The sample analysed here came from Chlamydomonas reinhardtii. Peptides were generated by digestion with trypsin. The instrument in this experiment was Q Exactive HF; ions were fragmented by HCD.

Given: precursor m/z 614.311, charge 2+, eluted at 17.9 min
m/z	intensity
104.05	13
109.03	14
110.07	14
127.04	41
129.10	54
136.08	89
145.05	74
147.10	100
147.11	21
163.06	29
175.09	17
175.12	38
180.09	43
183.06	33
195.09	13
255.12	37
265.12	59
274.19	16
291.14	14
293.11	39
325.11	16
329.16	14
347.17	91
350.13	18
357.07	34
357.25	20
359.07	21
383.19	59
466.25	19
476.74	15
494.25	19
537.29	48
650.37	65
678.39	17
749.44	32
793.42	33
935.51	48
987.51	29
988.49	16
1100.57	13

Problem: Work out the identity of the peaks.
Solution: 466.25 = y4, 537.29 = y5, 650.37 = y6, 749.44 = y7, 935.51 = y9, 293.11 = b2, 350.13 = b3, 265.12 = a2, 110.07 = immonium H, 136.08 = immonium Y

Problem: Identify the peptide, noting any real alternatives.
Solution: YEGEVLAGRPH, probability 99%